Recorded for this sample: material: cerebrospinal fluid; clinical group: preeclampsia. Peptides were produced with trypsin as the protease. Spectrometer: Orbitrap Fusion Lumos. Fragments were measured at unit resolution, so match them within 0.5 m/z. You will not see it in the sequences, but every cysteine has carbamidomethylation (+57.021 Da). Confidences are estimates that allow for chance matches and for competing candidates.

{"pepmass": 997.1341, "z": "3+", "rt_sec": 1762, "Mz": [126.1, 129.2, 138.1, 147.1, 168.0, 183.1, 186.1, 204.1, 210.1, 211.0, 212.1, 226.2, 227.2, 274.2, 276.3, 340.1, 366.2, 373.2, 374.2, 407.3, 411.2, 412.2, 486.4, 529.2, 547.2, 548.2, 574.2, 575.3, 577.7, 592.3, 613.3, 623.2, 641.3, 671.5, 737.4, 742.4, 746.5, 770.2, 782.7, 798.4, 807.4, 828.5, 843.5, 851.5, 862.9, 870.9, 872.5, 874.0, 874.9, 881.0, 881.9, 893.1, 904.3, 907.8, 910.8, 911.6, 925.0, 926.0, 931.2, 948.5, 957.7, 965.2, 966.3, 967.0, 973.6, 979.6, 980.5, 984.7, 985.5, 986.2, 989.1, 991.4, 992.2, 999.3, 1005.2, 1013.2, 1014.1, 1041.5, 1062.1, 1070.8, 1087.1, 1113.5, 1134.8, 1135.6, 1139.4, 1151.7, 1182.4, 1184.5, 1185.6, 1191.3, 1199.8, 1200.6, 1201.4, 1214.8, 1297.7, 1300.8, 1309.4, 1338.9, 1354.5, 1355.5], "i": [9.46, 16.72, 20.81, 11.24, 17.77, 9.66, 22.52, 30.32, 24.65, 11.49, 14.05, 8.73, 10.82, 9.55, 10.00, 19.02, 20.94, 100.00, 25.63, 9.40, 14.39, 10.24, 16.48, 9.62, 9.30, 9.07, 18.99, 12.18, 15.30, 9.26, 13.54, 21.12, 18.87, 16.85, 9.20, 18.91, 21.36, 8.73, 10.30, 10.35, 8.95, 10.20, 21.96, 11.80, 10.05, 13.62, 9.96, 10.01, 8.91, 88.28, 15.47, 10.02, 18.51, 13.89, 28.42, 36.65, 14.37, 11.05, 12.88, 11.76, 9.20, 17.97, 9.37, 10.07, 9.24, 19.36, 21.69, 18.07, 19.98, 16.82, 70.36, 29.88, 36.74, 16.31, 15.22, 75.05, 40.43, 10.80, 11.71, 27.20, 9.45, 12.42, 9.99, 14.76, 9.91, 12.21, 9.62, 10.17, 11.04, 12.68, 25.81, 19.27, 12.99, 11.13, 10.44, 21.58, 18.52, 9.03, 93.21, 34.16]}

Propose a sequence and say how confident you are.
#1 EANNYEEDPNKPTSWTENQAGKIPEK, 0.99

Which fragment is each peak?
y1 = 147.1, b2-H2O = 183.1, y2 = 276.3, y3 = 373.2, y3 M+1 = 374.2, b4-H2O = 411.2, y4 = 486.4, b5-H2O = 574.2, b5 = 592.3, y6 = 671.5, y7 = 742.4, y15^2 = 843.5, y16^2 = 907.8, y9 = 984.7, p-H2O^3 = 991.4, y18^2 = 1013.2, y19^2 = 1070.8, y10 = 1113.5, y21^2 = 1199.8, y11 = 1214.8, b23^2 = 1309.4

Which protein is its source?
Secretogranin-3 (SCG3, Q8WXD2), residues 204 to 229.

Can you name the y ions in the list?
y1, y2, y3, y4, y6, y7, y9, y10, y11, y15, y16, y18, y19 and y21.

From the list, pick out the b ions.
b5 and b23.

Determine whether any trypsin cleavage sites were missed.
1, C-terminal to K22.